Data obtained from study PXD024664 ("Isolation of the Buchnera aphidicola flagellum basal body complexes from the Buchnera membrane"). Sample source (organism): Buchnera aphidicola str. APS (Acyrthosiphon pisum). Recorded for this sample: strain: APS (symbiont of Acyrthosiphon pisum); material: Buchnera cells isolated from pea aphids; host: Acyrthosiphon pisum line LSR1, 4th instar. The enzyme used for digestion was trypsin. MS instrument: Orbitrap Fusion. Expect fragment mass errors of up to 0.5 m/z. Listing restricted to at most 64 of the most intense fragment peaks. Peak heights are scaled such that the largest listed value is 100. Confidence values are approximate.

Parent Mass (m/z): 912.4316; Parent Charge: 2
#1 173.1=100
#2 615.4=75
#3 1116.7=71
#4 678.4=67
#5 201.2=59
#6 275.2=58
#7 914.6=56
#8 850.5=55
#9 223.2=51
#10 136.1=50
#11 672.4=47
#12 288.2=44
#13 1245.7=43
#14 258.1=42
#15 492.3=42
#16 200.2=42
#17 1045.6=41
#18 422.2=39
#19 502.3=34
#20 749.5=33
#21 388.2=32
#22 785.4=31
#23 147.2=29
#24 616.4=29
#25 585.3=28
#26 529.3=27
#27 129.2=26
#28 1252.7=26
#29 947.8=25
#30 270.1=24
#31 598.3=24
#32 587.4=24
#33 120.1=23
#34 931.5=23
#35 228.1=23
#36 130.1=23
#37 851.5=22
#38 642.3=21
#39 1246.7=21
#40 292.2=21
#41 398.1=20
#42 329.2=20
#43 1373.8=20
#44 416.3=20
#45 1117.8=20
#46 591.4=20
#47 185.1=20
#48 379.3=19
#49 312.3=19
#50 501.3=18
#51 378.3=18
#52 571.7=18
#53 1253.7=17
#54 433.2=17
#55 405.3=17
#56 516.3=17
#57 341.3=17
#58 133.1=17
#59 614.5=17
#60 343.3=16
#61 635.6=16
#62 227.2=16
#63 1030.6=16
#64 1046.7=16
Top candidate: SISYQEAMELSYFGAK
P(correct): 99%
Alternative assignments: none
Mods: none
Monoisotopic mass: 1822.8448 Da
Share of listed intensity explained: 47%
Source protein: Bifunctional aspartokinase/homoserine dehydrogenase (thrA, P57290)
Protein positions: 249-264
Observed mass: 1822.849 Da
Stretches of unproven order: S1-I2, G14-A15
Assigned peaks:
a2: 173.1
y10: 1116.7
b2: 201.2
y3: 275.2
y8: 914.6
immonium Y: 136.1
y6: 672.4
b3: 288.2
y11: 1245.7
y2-H2O: 200.2
y9: 1045.6
y4: 422.2
y7: 785.4
y1: 147.2
y5: 585.3
y1-H2O: 129.2
b3-H2O: 270.1
immonium F: 120.1
y11 isotope: 1246.7
y12: 1373.8
y10 isotope: 1117.8
b4-H2O: 433.2
y4-NH3: 405.3
y9 isotope: 1046.7